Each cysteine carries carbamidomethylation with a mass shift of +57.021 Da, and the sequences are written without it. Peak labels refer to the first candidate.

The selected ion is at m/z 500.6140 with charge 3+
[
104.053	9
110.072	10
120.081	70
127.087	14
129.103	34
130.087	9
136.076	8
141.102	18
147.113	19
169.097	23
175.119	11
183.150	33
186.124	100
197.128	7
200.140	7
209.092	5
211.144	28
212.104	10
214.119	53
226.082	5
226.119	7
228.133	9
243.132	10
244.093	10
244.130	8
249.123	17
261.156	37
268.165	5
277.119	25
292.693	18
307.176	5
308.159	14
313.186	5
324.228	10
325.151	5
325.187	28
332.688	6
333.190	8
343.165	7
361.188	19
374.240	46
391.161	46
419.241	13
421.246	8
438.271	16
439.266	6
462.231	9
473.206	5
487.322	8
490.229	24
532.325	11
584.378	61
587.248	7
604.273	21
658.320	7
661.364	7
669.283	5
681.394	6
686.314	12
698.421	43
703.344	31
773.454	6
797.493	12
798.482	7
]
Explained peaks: 147.113 [y1], 261.156 [y2], 374.240 [y3], 487.322 [y4], 584.378 [y5], 292.693 [y5 2+], 698.421 [y6], 797.493 [y7], 214.119 [b2], 361.188 [b3], 490.229 [b4], 604.273 [b5], 703.344 [b6], 129.103 [y1-H2O], 130.087 [y1-NH3], 244.130 [y2-NH3], 681.394 [y6-NH3], 473.206 [b4-NH3], 587.248 [b5-NH3], 686.314 [b6-NH3], 186.124 [a2], 333.190 [a3], 183.150 [int(PI-CO)], 200.140 [int(LN-CO)], 211.144 [int(PI)], 212.104 [int(NP)], 226.082 [int(EN-H2O)], 228.133 [int(LN)], 244.093 [int(EN)], 249.123 [int(FE-CO)], 277.119 [int(FE)], 313.186 [int(NVV)], 324.228 [int(PIL)], 325.187 [int(NPI)], 391.161 [int(FEN)], 438.271 [int(NPIL)], 120.081 [immonium F]
Match: NVFENVVNPILNK
Posterior probability: 0.99
PTMs: none | Molecular formula: C68H110N18O20 | Calculated monoisotopic mass: 1498.8144 Da | Error: +3.9 ppm | Share of listed intensity explained: 79% | Bonds covered: 11 of 12 | Precursor neutral mass: 1498.820 Da | Stretches of unproven order: N1-V2

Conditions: The digesting enzyme was trypsin. MS/MS fragmentation: HCD.